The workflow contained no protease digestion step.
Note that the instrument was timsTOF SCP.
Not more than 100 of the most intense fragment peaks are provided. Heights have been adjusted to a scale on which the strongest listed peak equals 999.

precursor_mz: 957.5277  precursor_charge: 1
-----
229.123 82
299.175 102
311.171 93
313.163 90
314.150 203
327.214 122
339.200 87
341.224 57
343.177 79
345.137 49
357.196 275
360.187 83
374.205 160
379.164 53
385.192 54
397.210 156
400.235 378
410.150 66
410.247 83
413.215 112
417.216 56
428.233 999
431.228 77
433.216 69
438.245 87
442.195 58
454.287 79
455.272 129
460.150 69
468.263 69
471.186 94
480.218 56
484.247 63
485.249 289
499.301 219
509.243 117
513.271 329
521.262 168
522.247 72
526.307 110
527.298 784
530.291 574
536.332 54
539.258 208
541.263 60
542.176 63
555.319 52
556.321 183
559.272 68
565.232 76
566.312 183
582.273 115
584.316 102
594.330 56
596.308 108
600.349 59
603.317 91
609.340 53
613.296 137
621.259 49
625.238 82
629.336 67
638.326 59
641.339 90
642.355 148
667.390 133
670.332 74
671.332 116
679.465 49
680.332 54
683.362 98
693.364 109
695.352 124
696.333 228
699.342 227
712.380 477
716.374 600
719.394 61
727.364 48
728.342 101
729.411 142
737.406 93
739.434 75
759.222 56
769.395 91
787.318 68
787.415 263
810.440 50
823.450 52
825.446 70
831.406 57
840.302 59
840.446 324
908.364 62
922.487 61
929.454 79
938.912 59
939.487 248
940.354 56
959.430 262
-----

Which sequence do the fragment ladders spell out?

For precursor m/z 957.5277 and charge 1+: neutral mass 956.520 Da.

Stepping through the y ions from the C-terminus, beginning from water plus a proton (19.018):
y? 374.205: +355.187 = a gap of unknown composition
y? 431.228: +57.023 = G
y? 530.291: +99.063 = V
y? 716.374: +186.083 = W
y? 787.415: +71.041 = A
From the end of the y ladder to the whole peptide (MH+): 170.11 = a mass that would fit A + V, or G + L/I

b ions, from the N-terminus, starting at a proton (1.007):
b? 428.233: +427.226 = a gap of unknown composition
b? 527.298: +99.065 = V
b? 584.316: +57.018 = G
b? 712.380: +128.064 = Q
b? 840.446: +128.066 = Q
Delta mass, final b ion to full peptide (MH+ minus water): 99.07 = V

These steps get as far as (170.11 Da)AWVGQQV, leaving the gaps open.

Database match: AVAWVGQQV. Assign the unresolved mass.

Gap 170.11 -> AV (170.106)
Its calculated mass is 956.508 Da, and the precursor gives 956.520.

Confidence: 0.99
Fragment annotation: 428.233 b(4); 527.298 b(5); 716.374 y(6); 530.291 y(5); 712.380 b(7); 400.235 a(4); 513.271 y(5)-NH3; 840.446 b(8); 357.196 int. VAW; 787.415 y(7); 699.342 y(6)-NH3; 499.301 a(5); 314.150 int. GQQ; 566.312 b(6)-H2O; 556.321 a(6); 374.205 y(3); 695.352 b(7)-NH3; 413.215 y(4)-H2O; 584.316 b(6); 343.177 int. WVG; 431.228 y(4)